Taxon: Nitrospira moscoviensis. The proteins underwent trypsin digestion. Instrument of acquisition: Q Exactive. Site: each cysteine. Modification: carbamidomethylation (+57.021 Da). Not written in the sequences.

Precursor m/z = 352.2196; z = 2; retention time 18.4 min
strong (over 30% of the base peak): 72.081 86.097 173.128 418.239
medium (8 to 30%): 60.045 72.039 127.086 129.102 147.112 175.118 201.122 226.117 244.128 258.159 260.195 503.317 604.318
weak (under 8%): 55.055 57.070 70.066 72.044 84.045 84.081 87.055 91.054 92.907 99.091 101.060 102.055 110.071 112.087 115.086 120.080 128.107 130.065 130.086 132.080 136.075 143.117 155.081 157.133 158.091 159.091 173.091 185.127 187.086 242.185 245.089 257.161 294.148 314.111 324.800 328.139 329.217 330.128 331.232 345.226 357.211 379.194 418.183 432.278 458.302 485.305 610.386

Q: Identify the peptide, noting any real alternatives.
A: SLATALK
Probability: 99%
Lower-ranked matches: none close

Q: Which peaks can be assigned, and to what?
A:
60.05: a(1)
84.08: immonium K-NH3
86.10: immonium L/I
129.10: y(1)-H2O
130.09: y(1)-NH3
147.11: y(1)
155.08: int. AT-H2O
157.13: int. LA-CO
173.09: int. AT
173.13: a(2)
185.13: int. LA
201.12: b(2)
226.12: int. ATA-H2O
242.19: y(2)-H2O
244.13: int. ATA
260.20: y(2)
331.23: y(3)
357.21: int. LATA
432.28: y(4)
485.31: y(5)-H2O
503.32: y(5)